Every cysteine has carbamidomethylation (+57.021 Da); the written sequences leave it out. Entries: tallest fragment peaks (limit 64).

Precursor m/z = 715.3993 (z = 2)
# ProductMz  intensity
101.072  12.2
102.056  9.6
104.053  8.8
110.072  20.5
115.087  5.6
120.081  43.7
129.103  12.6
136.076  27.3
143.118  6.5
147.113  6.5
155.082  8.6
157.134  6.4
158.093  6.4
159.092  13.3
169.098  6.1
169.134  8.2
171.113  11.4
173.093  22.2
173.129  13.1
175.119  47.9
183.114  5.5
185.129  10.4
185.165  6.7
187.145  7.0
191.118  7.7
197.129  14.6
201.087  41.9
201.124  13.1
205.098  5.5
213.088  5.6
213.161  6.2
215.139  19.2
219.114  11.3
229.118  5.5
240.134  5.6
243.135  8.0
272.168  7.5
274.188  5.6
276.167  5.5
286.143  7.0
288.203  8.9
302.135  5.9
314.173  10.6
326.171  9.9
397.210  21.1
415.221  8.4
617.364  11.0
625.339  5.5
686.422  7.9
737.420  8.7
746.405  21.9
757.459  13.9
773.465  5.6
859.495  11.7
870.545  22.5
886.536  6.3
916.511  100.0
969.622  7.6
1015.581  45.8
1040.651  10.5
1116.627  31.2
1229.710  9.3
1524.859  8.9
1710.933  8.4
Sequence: AELTVGLETLLDR - 99%
Modified residues: none
Chemical formula: C62H108N16O22
Mass error: +1.1 ppm
Cleavages seen: 8 of 12
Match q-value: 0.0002
Protein: Cytochrome P450-SU2 (SRIMR7_02525, A0ABY3YTT2)
Residues: 374-386
Neutral mass: 1428.784 Da
Fragment assignments: 102.06 imm(E), 143.12 int(GL-CO), 158.09 y(1)-NH3, 171.11 int(GL), 173.09 a(2), 173.13 int(TV-CO), 175.12 y(1), 183.11 int(TV-H2O), 187.15 int(LT-CO), 197.13 int(LT-H2O), 201.09 b(2), 201.12 int(TV), 215.14 int(LT), 229.12 int(LD), 243.14 int(EL), 314.17 b(3), 397.21 b(4)-H2O, 415.22 b(4), 617.36 y(5), 746.41 y(6), 859.50 y(7), 916.51 y(8), 1015.58 y(9), 1116.63 y(10), 1229.71 y(11)

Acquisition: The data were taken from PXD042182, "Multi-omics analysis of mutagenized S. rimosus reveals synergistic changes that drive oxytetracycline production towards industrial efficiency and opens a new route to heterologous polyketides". This one is from Streptomyces rimosus subsp. rimosus. Proteolysis was carried out with trypsin. Spectra from Q Exactive HF. Multiply charged fragments may be listed at their singly charged m/z, since the data were charge-deconvoluted.